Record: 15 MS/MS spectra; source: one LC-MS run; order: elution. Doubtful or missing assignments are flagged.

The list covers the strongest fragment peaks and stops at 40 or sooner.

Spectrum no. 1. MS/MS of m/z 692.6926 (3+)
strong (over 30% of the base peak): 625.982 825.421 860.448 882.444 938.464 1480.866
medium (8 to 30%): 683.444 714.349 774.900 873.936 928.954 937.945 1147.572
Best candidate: ALQNTC[Carbamidomethyl]LKTWGGKEENVK, 0.90
Marked peaks: 860.448 y8, 1147.572 y10, 774.900 y13²⁺, 825.421 y14²⁺, 882.444 y15²⁺, 873.936 y15-NH3²⁺, 937.945 y16-NH3²⁺

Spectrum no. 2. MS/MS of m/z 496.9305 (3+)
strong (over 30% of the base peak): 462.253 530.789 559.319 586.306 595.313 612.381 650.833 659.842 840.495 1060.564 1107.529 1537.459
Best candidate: AVEEGYDISKLHK, 0.90
Marked peaks: 612.381 y5, 840.495 y7, 1060.564 y9, 530.789 y9²⁺, 595.313 y10²⁺, 659.842 y11²⁺, 586.306 y10-H2O²⁺, 650.833 y11-H2O²⁺

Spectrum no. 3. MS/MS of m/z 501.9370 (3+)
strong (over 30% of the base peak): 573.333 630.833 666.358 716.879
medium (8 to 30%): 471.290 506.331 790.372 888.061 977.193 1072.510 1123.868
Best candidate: ATADFRQVGSPNIK, 0.90
Marked peaks: 471.290 y4, 573.333 y10²⁺, 630.833 y11²⁺, 666.358 y12²⁺, 716.879 y13²⁺, 790.372 b7

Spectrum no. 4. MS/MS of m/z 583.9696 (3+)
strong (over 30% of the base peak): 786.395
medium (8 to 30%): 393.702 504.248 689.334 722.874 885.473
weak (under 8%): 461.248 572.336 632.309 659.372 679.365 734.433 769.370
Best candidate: ASFSSGSLKVPGGAGGGSAR, 0.90
Marked peaks: 504.248 y6, 632.309 y8, 689.334 y9, 786.395 y10, 393.702 y10²⁺, 679.365 y16²⁺, 722.874 y17²⁺, 769.370 y10-NH3

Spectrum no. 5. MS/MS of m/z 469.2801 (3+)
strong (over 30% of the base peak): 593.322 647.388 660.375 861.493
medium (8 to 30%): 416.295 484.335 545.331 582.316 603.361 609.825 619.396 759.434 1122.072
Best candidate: LRITYVDEKLR, 0.90
Marked peaks: 416.295 y3, 545.331 y4, 660.375 y5, 759.434 y6, 647.388 b5, 861.493 b7, 619.396 a5

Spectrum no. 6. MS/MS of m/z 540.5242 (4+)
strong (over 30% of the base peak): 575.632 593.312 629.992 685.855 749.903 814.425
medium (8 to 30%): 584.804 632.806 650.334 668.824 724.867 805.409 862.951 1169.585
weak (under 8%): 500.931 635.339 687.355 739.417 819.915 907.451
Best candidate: DGVYPEKANPGREGVGLNMR, 0.90
Marked peaks: 593.312 y11²⁺, 650.334 y12²⁺, 685.855 y13²⁺, 749.903 y14²⁺, 814.425 y15²⁺, 862.951 y16²⁺, 575.632 y16³⁺, 629.992 y17³⁺, 584.804 y11-NH3²⁺

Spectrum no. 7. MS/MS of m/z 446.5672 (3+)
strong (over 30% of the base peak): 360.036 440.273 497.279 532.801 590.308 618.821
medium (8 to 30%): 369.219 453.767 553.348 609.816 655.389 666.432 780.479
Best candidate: TGDASSFLERVR, 0.90
Marked peaks: 453.767 y7²⁺, 497.279 y8²⁺, 532.801 y9²⁺, 590.308 y10²⁺, 618.821 y11²⁺, 655.389 y5-NH3, 609.816 y11-H2O²⁺

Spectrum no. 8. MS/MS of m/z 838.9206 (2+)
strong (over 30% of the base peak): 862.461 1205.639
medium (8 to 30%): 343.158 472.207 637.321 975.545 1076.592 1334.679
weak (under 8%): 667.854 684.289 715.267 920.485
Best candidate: NDLEETLPKPYMAR, 0.90
Marked peaks: 637.321 y5, 862.461 y7, 975.545 y8, 1076.592 y9, 1205.639 y10, 1334.679 y11, 667.854 y11²⁺, 343.158 b3, 472.207 b4, 684.289 b6-H2O

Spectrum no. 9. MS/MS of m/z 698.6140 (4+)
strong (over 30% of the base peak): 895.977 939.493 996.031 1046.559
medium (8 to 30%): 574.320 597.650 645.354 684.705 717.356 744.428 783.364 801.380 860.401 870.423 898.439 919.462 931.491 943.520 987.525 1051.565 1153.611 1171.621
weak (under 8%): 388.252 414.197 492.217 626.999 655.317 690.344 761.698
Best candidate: VANSDGGVTLSPEQHKEVAQVAGELQK, 0.90
Marked peaks: 388.252 y3, 574.320 y5, 645.354 y6, 744.428 y7, 943.520 y9, 1171.621 y11, 895.977 y16²⁺, 597.650 y16³⁺, 939.493 y17²⁺, 996.031 y18²⁺, 1046.559 y19²⁺, 801.380 b9, 1153.611 y11-H2O, 987.525 y18-NH3²⁺, 783.364 b9-H2O, 492.217 internal PEQH

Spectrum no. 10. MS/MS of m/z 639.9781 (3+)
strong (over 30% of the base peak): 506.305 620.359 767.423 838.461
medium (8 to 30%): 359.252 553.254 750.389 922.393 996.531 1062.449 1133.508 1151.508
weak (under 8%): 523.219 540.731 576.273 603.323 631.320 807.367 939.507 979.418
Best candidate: GKADFGGSSDGTAFNFLAR, 0.90
Marked peaks: 506.305 y4, 620.359 y5, 767.423 y6, 838.461 y7, 939.507 y8, 996.531 y9, 576.273 b6, 807.367 b9, 922.393 b10, 979.418 b11, 540.731 b12²⁺, 1151.508 b13, 603.323 y5-NH3, 750.389 y6-NH3, 1062.449 b12-H2O, 1133.508 b13-H2O

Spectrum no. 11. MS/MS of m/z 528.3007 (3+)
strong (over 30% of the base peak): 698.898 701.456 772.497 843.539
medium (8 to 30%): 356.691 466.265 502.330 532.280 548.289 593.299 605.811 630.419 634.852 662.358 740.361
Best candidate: SVKDYFAAAKEILK, 0.99
Marked peaks: 502.330 y4, 630.419 y5, 701.456 y6, 772.497 y7, 843.539 y8, 634.852 y11²⁺, 698.898 y12²⁺, 593.299 b5, 740.361 b6, 605.811 b11²⁺, 662.358 b12²⁺, 532.280 b10-H2O²⁺

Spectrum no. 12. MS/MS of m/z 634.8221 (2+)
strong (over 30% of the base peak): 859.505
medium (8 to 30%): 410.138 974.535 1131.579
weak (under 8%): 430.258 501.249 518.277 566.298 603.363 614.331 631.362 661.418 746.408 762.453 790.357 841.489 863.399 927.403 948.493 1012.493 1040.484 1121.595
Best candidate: M[Oxidation]FDPTYRIPL, 0.99
Marked peaks: 762.453 y6, 859.505 y7, 430.258 y7²⁺, 974.535 y8, 1121.595 y9, 410.138 b3, 927.403 b7, 1040.484 b8, 841.489 y7-H2O, 863.399 b7-CH4SO, 1012.493 a8

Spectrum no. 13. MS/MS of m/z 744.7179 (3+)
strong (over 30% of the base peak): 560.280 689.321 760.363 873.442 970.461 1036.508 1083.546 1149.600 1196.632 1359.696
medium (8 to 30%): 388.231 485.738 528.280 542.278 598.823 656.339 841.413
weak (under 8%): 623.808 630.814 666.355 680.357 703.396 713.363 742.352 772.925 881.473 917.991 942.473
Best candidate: EMGNRITAYIIGENGYFRK, 0.60
Marked peaks: 970.461 y8, 485.738 y8²⁺, 1083.546 y9, 542.278 y9²⁺, 1196.632 y10, 598.823 y10²⁺, 1359.696 y11, 680.357 y11²⁺

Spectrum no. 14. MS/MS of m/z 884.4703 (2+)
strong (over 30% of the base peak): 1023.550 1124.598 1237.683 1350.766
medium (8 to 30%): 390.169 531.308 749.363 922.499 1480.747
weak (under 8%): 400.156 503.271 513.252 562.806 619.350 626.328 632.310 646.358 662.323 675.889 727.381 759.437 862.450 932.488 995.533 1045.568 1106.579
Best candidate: GSSWLLTTYLDKDLR, 0.99
Marked peaks: 646.358 y5, 759.437 y6, 922.499 y7, 1023.550 y8, 1124.598 y9, 562.806 y9²⁺, 1237.683 y10, 619.350 y10²⁺, 1350.766 y11, 675.889 y11²⁺, 1480.747 b13, 503.271 y8-H2O²⁺, 1106.579 y9-H2O, 513.252 b5-H2O, 626.328 b6-H2O, 727.381 b7-H2O

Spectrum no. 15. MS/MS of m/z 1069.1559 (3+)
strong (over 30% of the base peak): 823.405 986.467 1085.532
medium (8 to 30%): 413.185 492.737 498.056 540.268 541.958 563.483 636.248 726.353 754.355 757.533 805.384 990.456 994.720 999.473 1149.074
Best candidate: GMSVMQQHVAFFDQNDDGIVYPWETYK, 0.60
Marked peaks: 540.268 y4, 726.353 y5, 823.405 y6, 986.467 y7, 1085.532 y8, 805.384 y6-H2O, 413.185 internal PWE

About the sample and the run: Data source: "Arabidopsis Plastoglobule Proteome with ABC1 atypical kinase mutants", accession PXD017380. Sample origin: Arabidopsis thaliana. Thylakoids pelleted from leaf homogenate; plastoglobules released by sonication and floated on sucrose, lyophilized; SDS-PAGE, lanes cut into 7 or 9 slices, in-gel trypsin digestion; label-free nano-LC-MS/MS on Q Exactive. Experimental condition: strain: Col-0; time: 2.5 weeks growth; medium: soil, 16 hour photoperiod. Peptides were generated by digestion with trypsin. Data acquired on Q Exactive.